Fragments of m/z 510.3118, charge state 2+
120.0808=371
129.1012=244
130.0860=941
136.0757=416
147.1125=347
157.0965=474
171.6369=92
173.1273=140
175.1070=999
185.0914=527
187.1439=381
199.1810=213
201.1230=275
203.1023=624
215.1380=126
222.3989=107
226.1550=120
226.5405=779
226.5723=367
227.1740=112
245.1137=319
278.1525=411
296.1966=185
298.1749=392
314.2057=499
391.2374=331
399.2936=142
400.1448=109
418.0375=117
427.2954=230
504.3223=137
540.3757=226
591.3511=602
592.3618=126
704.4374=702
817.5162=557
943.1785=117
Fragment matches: y1 +K = 147.1125, y2 +M = 278.1525, y3 +I = 391.2374, y4 +L = 504.3223, y5 +S = 591.3511, y6 +L = 704.4374, y7 +L = 817.5162, b2 +TT = 203.1023, y1-H2O = 129.1012, y1-NH3 = 130.0860, b2-H2O = 185.0914, b3-H2O = 298.1749, a2 = 175.1070, LS-CO internal = 173.1273, TL-CO internal = 187.1439, LL-CO internal = 199.1810, LS internal = 201.1230, TL internal = 215.1380, LL internal = 227.1740, LLS-H2O internal = 296.1966, LLS internal = 314.2057
Peptide: TTLLSLIMK [near certain]
Chemical formula: C46H86N10O13S
Monoisotopic mass: 1018.6097 Da
Share of listed intensity explained: 68%
Cleavages seen: 7 of 8
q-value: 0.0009
From protein: ABC transporter ATP-binding protein (CBS1_04375, A0ABX5QRH6)
Observed mass: 1018.609 Da
Residues whose order the peaks leave open: none

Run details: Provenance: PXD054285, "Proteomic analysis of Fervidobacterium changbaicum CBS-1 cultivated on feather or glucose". Sampled organism(s): Fervidobacterium changbaicum. Sample conditions: strain: CBS-1; genome: CP026721. Proteolysis: trypsin. Tandem mass spectra were obtained on Orbitrap Exploris 480.